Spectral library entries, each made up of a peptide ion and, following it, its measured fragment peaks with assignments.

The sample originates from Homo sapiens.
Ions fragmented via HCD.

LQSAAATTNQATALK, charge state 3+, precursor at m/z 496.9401
111.045 = 11
129.055 = 18
129.103 = 22 <y(1)-H2O>
130.087 = 27 <y(1)-NH3>
131.082 = 17 <int(SA-CO)>
131.119 = 55
143.082 = 10 <int(AA)>
147.113 = 53 <y(1)>
155.082 = 9 <int(AT-H2O)>
159.077 = 35 <int(SA)>
173.093 = 11 <int(AT)>
185.093 = 19
198.089 = 10 <int(QS-H2O)>
208.097 = 12
216.099 = 25 <int(QS)>
225.124 = 34 <b(2)-NH3>
226.119 = 22 <int(AAT-H2O)>
230.114 = 65 <int(SAA)>
242.151 = 84 <b(2)>
243.110 = 15 <int(NQ)>
244.131 = 12 <int(AAT)>
260.198 = 37 <y(2)>
283.141 = 17 <int(QAT-H2O)>
299.173 = 10
301.152 = 32 <int(QAT)>
307.188 = 9 <y(6)-H2O++>
329.183 = 14 <b(3)>
331.235 = 37 <y(3)>
340.163 = 10
341.146 = 22
343.198 = 9
354.689 = 14
356.193 = 14
358.174 = 12 <int(QSAA)>
366.178 = 10
382.212 = 12 <b(4)-H2O>
384.184 = 10
396.227 = 11
412.181 = 13
414.234 = 11
432.283 = 69 <y(4)>
453.247 = 13 <b(5)-H2O>
454.977 = 11
456.253 = 19
468.220 = 12
471.258 = 27 <b(5)>
503.320 = 100 <y(5)>
524.290 = 10 <b(6)-H2O>
542.298 = 19 <b(6)>
554.296 = 11
606.326 = 9
606.823 = 10
607.324 = 10
613.375 = 9
614.355 = 36 <y(6)-NH3>
625.334 = 19 <b(7)-H2O>
631.380 = 62 <y(6)>
661.845 = 12
728.398 = 28 <y(7)-NH3>
745.424 = 93 <y(7)>
829.446 = 19 <y(8)-NH3>
846.471 = 42 <y(8)>
911.496 = 21
947.517 = 16 <y(9)>
ID confidence: 99%

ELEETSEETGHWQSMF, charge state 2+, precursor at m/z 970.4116
110.072 = 7 <Imm-H>
115.648 = 6
119.696 = 6
120.082 = 23 <Imm-F>
120.573 = 5
128.448 = 6
143.083 = 11
166.087 = 18 <y(1)>
170.118 = 7
191.086 = 45 <int(SM-CO)>
197.130 = 53
213.089 = 14
215.140 = 100 <a(2)>
219.081 = 44 <int(SM)>
225.125 = 58 <b(2)-H2O>
241.084 = 41 <int(EE-H2O)>
241.949 = 10
243.136 = 62 <b(2)>
259.094 = 66 <int(EE)>
284.579 = 8
297.127 = 35 <y(2)>
342.133 = 14 <int(EET-H2O)>
347.774 = 9
354.169 = 50 <b(3)-H2O>
360.144 = 13 <int(EET)>
372.179 = 61 <b(3)>
483.214 = 12 <b(4)-H2O>
496.999 = 14
509.996 = 66
584.259 = 41 <b(5)-H2O>
679.301 = 13
705.956 = 15
724.975 = 20
806.328 = 10
828.340 = 12
993.440 = 18 <y(8)>
1067.597 = 12
1122.478 = 15 <y(9)>
1306.404 = 13
1338.549 = 43 <y(11)>
1376.101 = 13
1556.643 = 15 <b(13)>
ID confidence: 99%

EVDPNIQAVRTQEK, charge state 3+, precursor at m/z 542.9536
102.055 = 14 <a(1)>
115.087 = 32
120.081 = 14
129.102 = 30 <y(1)-H2O>
130.086 = 22 <y(1)-NH3>
136.076 = 100
141.102 = 11
143.082 = 27
147.113 = 28 <y(1)>
167.081 = 11
169.097 = 16
183.113 = 85
185.092 = 15
199.181 = 48
200.139 = 13
201.123 = 66 <a(2)>
211.108 = 37 <b(2)-H2O>
212.103 = 40
212.637 = 35
213.087 = 14
227.175 = 15
279.098 = 16
288.684 = 20
325.187 = 11 <int(PNI)>
326.135 = 12 <b(3)-H2O>
327.131 = 14 <int(DPN)>
327.214 = 55 <int(AVR)>
416.238 = 11 <y(7)++>
418.759 = 15
422.899 = 12
428.574 = 48 <y(11)+++>
440.273 = 11
447.270 = 22
471.756 = 11 <y(8)-NH3++>
480.267 = 26 <y(8)++>
488.294 = 24
490.785 = 35
503.272 = 34
536.810 = 25 <y(9)++>
536.970 = 16
537.305 = 33
539.340 = 16
545.343 = 14
546.297 = 16
555.307 = 23
578.340 = 14
593.831 = 38 <y(10)++>
603.323 = 12 <b(11)-H2O++>
604.362 = 17
612.820 = 31
622.368 = 36
633.848 = 14 <y(11)-NH3++>
642.357 = 84 <y(11)++>
674.381 = 14
675.368 = 65
699.406 = 15
699.877 = 29 <y(12)++>
702.392 = 13
742.918 = 58
831.468 = 22 <y(7)>
837.445 = 29
908.485 = 18
959.524 = 28 <y(8)>
1005.536 = 29
ID confidence: 99%